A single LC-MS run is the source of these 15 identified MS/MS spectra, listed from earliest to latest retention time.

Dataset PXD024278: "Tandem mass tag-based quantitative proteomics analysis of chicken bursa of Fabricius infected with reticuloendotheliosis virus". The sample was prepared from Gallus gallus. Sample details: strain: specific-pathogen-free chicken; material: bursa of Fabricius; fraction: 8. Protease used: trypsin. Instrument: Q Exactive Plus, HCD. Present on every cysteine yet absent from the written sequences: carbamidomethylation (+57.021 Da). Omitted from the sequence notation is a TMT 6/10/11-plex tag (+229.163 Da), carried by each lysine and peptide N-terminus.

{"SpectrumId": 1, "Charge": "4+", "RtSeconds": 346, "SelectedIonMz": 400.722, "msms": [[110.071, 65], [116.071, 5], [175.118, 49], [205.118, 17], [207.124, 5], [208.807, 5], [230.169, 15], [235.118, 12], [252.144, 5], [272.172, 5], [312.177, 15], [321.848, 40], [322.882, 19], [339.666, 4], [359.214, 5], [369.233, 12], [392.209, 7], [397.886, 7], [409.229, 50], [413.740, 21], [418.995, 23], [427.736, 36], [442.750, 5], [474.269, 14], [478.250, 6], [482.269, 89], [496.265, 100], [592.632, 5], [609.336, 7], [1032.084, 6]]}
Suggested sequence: EQRPGGHLSPHR (almost certain, 99%)
PTMs: only the fixed ones | Monoisotopic mass: 1598.8593 Da
Ions assigned: {"y1+": 175.118, "y2+": 312.177, "y3+": 409.229, "y3++": 205.118, "y4+": 496.265, "y5+": 609.336, "b1+": 359.214, "b6++": 427.736, "b9+++": 397.886, "y3-NH3+": 392.209, "y4-H2O+": 478.250, "int PH-CO": 207.124, "int PH": 235.118, "immonium H": 110.071, "cleaved tag": 230.169}

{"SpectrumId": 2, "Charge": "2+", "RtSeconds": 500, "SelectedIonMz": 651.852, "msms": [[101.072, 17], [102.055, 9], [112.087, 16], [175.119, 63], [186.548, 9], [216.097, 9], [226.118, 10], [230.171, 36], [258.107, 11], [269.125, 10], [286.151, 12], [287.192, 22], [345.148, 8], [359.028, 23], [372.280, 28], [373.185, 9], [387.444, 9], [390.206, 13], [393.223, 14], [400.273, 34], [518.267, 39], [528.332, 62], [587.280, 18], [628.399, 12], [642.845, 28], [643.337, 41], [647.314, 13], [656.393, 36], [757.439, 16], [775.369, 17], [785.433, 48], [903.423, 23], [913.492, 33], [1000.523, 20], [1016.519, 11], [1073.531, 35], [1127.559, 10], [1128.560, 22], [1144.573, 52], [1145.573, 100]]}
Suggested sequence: GLQQEQSQR (almost certain, 99%)
PTMs: only the fixed ones | Monoisotopic mass: 1301.6891 Da
Ions assigned: {"y1+": 175.119, "y3+": 390.206, "y4+": 518.267, "y5+": 647.314, "y6+": 775.369, "y7+": 903.423, "y8+": 1016.519, "b1+": 287.192, "b2+": 400.273, "b3+": 528.332, "b4+": 656.393, "b5+": 785.433, "b6+": 913.492, "b7+": 1000.523, "y2-NH3+": 286.151, "y3-NH3+": 373.185, "a2+": 372.280, "a4+": 628.399, "a5+": 757.439, "precursor-H2O++": 642.845, "precursor-NH3++": 643.337, "int QS": 216.097, "int QE": 258.107, "immonium Q": 101.072, "immonium E": 102.055, "immonium R-NH3": 112.087, "cleaved tag": 230.171}

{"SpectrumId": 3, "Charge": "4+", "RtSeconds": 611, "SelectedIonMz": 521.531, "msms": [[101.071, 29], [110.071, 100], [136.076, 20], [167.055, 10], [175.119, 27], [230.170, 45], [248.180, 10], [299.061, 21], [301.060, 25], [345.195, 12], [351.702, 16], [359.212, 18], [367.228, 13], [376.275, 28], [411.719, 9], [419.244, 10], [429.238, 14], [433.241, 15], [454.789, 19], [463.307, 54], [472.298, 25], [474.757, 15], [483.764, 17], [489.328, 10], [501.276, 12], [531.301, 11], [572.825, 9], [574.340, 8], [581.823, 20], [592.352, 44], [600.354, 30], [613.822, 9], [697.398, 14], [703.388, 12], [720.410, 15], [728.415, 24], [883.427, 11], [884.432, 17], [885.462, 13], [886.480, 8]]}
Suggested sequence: ELQQHTLM(ox)HQESK (almost certain, 99%)
PTMs: oxidation on M8 | Monoisotopic mass: 2082.0934 Da
Ions assigned: {"y1+": 376.275, "y2+": 463.307, "y3+": 592.352, "y4+": 720.410, "y5++": 429.238, "b1+": 359.212, "b2+": 472.298, "b3+": 600.354, "b4+": 728.415, "b5++": 433.241, "b6++": 483.764, "b8++": 613.822, "y3-H2O+": 574.340, "y4-NH3+": 703.388, "y4-H2O++": 351.702, "b6-H2O++": 474.757, "b7-H2O++": 531.301, "immonium Q": 101.071, "immonium H": 110.071, "cleaved tag": 230.170}

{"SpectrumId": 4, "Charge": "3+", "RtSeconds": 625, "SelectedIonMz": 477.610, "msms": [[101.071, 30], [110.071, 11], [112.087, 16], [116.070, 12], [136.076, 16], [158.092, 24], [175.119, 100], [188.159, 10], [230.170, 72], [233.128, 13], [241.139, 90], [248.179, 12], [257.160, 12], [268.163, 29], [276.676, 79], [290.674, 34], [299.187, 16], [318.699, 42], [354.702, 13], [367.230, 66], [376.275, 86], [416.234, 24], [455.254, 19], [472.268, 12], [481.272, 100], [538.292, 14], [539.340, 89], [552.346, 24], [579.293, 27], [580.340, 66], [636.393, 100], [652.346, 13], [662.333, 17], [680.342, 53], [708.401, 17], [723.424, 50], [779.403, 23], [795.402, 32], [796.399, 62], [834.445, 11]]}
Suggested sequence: HNVQSPYK (almost certain, 99%)
PTMs: only the fixed ones | Monoisotopic mass: 1429.8083 Da
Ions assigned: {"y1+": 376.275, "y2+": 539.340, "y3+": 636.393, "y3++": 318.699, "y4+": 723.424, "b1+": 367.230, "b2+": 481.272, "b2++": 241.139, "b3+": 580.340, "b3++": 290.674, "b4+": 708.401, "b4++": 354.702, "a3+": 552.346, "immonium Q": 101.071, "immonium H": 110.071, "immonium Y": 136.076, "cleaved tag": 230.170}

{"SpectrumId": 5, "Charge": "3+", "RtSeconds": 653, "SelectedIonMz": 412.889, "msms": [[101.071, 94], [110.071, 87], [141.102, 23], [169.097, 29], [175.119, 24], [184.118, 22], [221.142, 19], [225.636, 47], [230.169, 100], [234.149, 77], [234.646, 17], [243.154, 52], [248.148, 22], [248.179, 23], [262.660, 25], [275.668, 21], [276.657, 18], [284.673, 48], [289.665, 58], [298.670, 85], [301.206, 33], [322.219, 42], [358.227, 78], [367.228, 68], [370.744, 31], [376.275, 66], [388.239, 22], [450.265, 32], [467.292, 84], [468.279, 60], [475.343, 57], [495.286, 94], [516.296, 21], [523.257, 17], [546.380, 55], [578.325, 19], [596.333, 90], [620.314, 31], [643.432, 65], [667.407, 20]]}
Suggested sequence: ASQTPSNFR (highly likely, 90%)
PTMs: only the fixed ones | Monoisotopic mass: 1235.6461 Da
Ions assigned: {"y1+": 175.119, "y4+": 523.257, "y5+": 620.314, "b1+": 301.206, "b2+": 388.239, "b3+": 516.296, "immonium Q": 101.071, "cleaved tag": 230.169}

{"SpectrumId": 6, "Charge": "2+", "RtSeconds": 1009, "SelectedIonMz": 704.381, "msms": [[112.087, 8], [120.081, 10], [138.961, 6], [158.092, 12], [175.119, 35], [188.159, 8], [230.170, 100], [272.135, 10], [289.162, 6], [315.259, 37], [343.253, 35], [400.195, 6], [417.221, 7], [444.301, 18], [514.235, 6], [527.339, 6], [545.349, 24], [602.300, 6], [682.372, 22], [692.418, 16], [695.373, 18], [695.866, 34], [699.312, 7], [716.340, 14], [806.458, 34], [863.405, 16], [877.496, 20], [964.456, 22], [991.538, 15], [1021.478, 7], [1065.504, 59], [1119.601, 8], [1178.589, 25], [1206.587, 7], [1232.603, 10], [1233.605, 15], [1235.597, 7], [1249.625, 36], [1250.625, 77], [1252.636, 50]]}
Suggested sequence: LTTFNANQNR (almost certain, 99%)
PTMs: only the fixed ones | Monoisotopic mass: 1406.7469 Da
Ions assigned: {"y1+": 175.119, "y2+": 289.162, "y3+": 417.221, "y5+": 602.300, "y6+": 716.340, "y7+": 863.405, "y8+": 964.456, "y9+": 1065.504, "b1+": 343.253, "b2+": 444.301, "b3+": 545.349, "b4+": 692.418, "b5+": 806.458, "b6+": 877.496, "b7+": 991.538, "b8+": 1119.601, "y1-NH3+": 158.092, "y2-NH3+": 272.135, "y3-NH3+": 400.195, "y4-NH3+": 514.235, "y6-NH3+": 699.312, "b3-H2O+": 527.339, "a1+": 315.259, "precursor-H2O++": 695.373, "precursor-NH3++": 695.866, "immonium R-NH3": 112.087, "immonium F": 120.081, "cleaved tag": 230.170}

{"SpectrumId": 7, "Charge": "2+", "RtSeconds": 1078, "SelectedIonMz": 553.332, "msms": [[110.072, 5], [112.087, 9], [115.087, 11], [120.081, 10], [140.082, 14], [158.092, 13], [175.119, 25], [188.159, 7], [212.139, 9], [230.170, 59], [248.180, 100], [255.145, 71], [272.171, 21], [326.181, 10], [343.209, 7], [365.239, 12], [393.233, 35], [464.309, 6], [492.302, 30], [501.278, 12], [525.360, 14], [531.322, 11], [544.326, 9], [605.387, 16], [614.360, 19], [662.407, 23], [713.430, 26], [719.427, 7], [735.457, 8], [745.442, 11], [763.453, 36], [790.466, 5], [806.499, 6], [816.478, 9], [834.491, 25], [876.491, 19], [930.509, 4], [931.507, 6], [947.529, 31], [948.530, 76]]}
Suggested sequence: YVLGTAPR (almost certain, 99%)
PTMs: only the fixed ones | Monoisotopic mass: 1104.6494 Da
Ions assigned: {"y1+": 175.119, "y2+": 272.171, "y3+": 343.209, "y5+": 501.278, "y6+": 614.360, "y7+": 713.430, "b1+": 393.233, "b2+": 492.302, "b3+": 605.387, "b4+": 662.407, "b5+": 763.453, "b6+": 834.491, "y1-NH3+": 158.092, "y2-NH3+": 255.145, "y3-NH3+": 326.181, "b5-H2O+": 745.442, "b6-H2O+": 816.478, "a1+": 365.239, "a2+": 464.309, "a5+": 735.457, "a6+": 806.499, "precursor-H2O++": 544.326, "immonium R-NH3": 112.087, "cleaved tag": 230.170}

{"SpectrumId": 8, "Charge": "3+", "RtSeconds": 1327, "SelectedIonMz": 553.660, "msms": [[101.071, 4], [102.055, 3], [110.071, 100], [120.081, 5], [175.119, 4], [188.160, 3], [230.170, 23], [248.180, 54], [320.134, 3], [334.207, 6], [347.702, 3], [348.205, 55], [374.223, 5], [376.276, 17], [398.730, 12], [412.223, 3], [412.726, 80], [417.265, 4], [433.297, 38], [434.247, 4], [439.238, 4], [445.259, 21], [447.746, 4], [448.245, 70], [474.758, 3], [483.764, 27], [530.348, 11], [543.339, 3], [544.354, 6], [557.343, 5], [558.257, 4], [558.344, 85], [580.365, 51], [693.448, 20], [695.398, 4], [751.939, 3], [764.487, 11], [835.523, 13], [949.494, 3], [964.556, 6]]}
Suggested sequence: GSALHEAALFGK (almost certain, 99%)
PTMs: only the fixed ones | Monoisotopic mass: 1657.9557 Da
Ions assigned: {"y1+": 376.276, "y2+": 433.297, "y3+": 580.365, "y4+": 693.448, "y5+": 764.487, "y6+": 835.523, "y7+": 964.556, "b2+": 374.223, "b3+": 445.259, "b4+": 558.344, "b5+": 695.398, "b5++": 348.205, "b6++": 412.726, "b7++": 448.245, "b8++": 483.764, "b7-H2O++": 439.238, "b8-H2O++": 474.758, "a3+": 417.265, "a4+": 530.348, "immonium E": 102.055, "immonium H": 110.071, "immonium F": 120.081, "cleaved tag": 230.170}

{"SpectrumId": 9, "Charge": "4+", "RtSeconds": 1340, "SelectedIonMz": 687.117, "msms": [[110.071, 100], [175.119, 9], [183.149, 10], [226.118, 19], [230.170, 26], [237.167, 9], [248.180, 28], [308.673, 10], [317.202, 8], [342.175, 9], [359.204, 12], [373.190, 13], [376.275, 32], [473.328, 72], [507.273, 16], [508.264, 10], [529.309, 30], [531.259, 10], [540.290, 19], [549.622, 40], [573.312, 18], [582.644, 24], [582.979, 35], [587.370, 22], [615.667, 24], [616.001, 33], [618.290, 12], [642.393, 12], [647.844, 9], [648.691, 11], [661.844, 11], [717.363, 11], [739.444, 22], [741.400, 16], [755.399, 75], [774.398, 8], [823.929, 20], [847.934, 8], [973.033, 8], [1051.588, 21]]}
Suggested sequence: NYHTAAQLGHPQFPGASPIGLPSR (highly likely, 90%)
PTMs: only the fixed ones | Monoisotopic mass: 2744.4350 Da
Ions assigned: {"y1+": 175.119, "y3+": 359.204, "y5+": 529.309, "y6+": 642.393, "y7+": 739.444, "y11+": 1051.588, "b2+": 507.273, "b4++": 373.190, "b7++": 508.264, "b10++": 661.844, "b12++": 774.398, "b13++": 847.934, "y3-NH3+": 342.175, "int PGA": 226.118, "immonium H": 110.071, "cleaved tag": 230.170}

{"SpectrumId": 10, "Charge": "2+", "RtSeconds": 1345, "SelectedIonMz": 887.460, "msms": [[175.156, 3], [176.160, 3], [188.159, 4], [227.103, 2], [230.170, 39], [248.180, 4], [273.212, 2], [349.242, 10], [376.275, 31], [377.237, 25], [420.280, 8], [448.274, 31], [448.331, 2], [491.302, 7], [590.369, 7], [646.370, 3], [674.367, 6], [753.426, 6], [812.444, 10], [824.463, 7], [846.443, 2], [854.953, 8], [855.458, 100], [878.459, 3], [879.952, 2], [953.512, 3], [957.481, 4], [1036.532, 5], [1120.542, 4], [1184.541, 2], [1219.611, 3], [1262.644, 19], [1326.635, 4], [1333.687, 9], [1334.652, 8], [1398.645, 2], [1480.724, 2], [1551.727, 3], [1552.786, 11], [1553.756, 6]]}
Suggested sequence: FAPEM(ox)EAYVDK (almost certain, 99%)
PTMs: oxidation on M5 | Monoisotopic mass: 1772.9061 Da
Ions assigned: {"y1+": 376.275, "y2+": 491.302, "y3+": 590.369, "y4+": 753.426, "y5+": 824.463, "y6+": 953.512, "y9+": 1326.635, "b1+": 377.237, "b2+": 448.274, "b4+": 674.367, "b8+": 1184.541, "b10+": 1398.645, "y9-CH4SO+": 1262.644, "y10-CH4SO+": 1333.687, "b7-CH4SO+": 957.481, "b8-CH4SO+": 1120.542, "b9-CH4SO+": 1219.611, "a1+": 349.242, "a2+": 420.280, "a4+": 646.370, "precursor-CH4SO++": 855.458, "precursor-H2O++": 878.459, "cleaved tag": 230.170}

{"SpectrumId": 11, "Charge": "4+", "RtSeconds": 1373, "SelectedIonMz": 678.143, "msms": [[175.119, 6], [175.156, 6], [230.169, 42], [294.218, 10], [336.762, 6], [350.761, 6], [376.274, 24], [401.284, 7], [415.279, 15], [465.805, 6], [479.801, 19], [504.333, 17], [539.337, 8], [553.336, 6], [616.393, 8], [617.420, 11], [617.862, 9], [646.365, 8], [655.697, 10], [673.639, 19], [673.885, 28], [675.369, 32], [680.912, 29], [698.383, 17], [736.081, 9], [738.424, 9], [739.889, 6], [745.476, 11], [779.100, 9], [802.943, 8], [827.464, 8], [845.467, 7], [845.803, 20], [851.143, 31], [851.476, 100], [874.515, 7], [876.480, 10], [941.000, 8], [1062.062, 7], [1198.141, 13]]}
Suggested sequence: KLEEFEDEKEQLQK (almost certain, 99%)
PTMs: only the fixed ones | Monoisotopic mass: 2708.5408 Da
Ions assigned: {"y1+": 376.274, "y2+": 504.333, "y3+": 617.420, "y4+": 745.476, "y5+": 874.515, "y6++": 616.393, "y7++": 680.912, "y8++": 738.424, "y9++": 802.943, "y10++": 876.480, "y11++": 941.000, "y13++": 1062.062, "b1++": 294.218, "b2++": 350.761, "b3++": 415.279, "b4++": 479.801, "b5++": 553.336, "b6++": 617.862, "b7++": 675.369, "b8++": 739.889, "b10+++": 655.697, "b11+++": 698.383, "b12+++": 736.081, "precursor-H2O++++": 673.639, "precursor-NH3++++": 673.885, "cleaved tag": 230.169}

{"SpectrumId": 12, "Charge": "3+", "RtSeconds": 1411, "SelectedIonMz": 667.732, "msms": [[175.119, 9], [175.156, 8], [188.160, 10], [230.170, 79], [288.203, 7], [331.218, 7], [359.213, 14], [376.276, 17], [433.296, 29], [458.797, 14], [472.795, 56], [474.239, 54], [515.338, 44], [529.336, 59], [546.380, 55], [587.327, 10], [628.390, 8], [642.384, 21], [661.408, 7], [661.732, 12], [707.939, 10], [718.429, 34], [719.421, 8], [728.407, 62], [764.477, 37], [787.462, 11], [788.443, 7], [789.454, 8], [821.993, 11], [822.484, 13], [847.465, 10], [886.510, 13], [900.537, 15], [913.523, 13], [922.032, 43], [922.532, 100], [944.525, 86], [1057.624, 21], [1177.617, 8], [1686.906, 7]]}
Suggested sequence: EDLKLPEGDLGK (almost certain, 99%)
PTMs: only the fixed ones | Monoisotopic mass: 2000.1762 Da
Ions assigned: {"y1+": 376.276, "y2+": 433.296, "y3+": 546.380, "y4+": 661.408, "y5+": 718.429, "y6+": 847.465, "y7+": 944.525, "y9++": 707.939, "y10++": 764.477, "y11++": 821.993, "b1+": 359.213, "b2+": 474.239, "b3+": 587.327, "b4++": 472.795, "b5++": 529.336, "b7++": 642.384, "b9++": 728.407, "a1+": 331.218, "precursor-H2O+++": 661.732, "cleaved tag": 230.170}

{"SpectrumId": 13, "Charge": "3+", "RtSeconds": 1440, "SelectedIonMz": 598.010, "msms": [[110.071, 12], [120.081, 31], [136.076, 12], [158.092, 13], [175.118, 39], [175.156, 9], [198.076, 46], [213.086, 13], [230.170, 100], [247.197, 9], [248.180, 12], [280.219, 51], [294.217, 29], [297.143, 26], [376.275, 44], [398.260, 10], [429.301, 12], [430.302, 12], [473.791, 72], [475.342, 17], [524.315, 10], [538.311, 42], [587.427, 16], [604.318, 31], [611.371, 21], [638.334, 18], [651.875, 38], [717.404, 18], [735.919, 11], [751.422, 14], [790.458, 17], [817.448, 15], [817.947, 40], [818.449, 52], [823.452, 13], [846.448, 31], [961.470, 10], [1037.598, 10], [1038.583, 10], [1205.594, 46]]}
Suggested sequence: KPFDEIGGPAFR (almost certain, 99%)
PTMs: only the fixed ones | Monoisotopic mass: 1791.0085 Da
Ions assigned: {"y1+": 175.118, "y6+": 604.318, "y7+": 717.404, "y8+": 846.448, "y9+": 961.470, "y11+": 1205.594, "b1+": 587.427, "b1++": 294.217, "b4++": 473.791, "b5++": 538.311, "b8++": 651.875, "b10++": 735.919, "y1-NH3+": 158.092, "immonium F": 120.081, "cleaved tag": 230.170}

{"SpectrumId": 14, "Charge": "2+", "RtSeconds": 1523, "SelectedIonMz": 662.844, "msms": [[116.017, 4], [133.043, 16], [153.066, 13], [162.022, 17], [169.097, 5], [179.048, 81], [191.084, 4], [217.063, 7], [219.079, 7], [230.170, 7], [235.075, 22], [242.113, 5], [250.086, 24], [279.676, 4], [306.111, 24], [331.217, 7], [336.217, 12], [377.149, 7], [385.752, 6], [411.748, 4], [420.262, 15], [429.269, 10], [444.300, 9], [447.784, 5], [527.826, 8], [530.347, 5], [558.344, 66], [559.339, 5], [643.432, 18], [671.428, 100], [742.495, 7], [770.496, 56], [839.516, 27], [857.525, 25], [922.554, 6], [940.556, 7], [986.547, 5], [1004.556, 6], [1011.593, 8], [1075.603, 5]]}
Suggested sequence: TLNLVSM(ox)AAC (almost certain, 99%)
PTMs: oxidation on M7 | Monoisotopic mass: 1323.6729 Da
Ions assigned: {"y1+": 179.048, "y2+": 250.086, "b1+": 331.217, "b2+": 444.300, "b3+": 558.344, "b4+": 671.428, "b5+": 770.496, "b6+": 857.525, "b7+": 1004.556, "b8+": 1075.603, "b6-H2O+": 839.516, "b7-H2O+": 986.547, "a3+": 530.347, "a4+": 643.432, "int M(ox)A-CO": 191.084, "int SM(ox)-H2O": 217.063, "int M(ox)A": 219.079, "int SM(ox)": 235.075, "int SM(ox)A": 306.111, "int SM(ox)AA": 377.149, "immonium C(cam)": 133.043, "cleaved tag": 230.170}

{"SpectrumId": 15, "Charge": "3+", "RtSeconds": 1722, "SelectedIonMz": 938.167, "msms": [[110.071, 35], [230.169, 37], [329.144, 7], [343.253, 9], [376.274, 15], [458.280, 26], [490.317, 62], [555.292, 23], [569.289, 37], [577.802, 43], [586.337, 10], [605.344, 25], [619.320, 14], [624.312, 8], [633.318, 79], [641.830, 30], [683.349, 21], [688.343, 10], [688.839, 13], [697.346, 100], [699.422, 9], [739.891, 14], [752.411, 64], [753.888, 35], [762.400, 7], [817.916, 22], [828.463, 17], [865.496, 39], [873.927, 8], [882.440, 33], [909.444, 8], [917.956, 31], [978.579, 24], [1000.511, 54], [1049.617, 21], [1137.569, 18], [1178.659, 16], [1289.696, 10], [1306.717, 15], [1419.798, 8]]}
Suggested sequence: IDQLEGDHQQIQEALIFDNK (almost certain, 99%)
PTMs: only the fixed ones | Monoisotopic mass: 2811.4809 Da
Ions assigned: {"y1+": 376.274, "y2+": 490.317, "y3+": 605.344, "y4+": 752.411, "y5+": 865.496, "y6+": 978.579, "y7+": 1049.617, "y8+": 1178.659, "y9+": 1306.717, "y10+": 1419.798, "b1+": 343.253, "b2+": 458.280, "b3+": 586.337, "b4+": 699.422, "b5+": 828.463, "b7+": 1000.511, "b8+": 1137.569, "b8++": 569.289, "b9++": 633.318, "b10++": 697.346, "b11++": 753.888, "b12++": 817.916, "b13++": 882.440, "b14++": 917.956, "y9-NH3+": 1289.696, "b9-H2O++": 624.312, "b10-H2O++": 688.343, "b10-NH3++": 688.839, "b13-NH3++": 873.927, "b14-NH3++": 909.444, "int QEA": 329.144, "immonium H": 110.071, "cleaved tag": 230.169}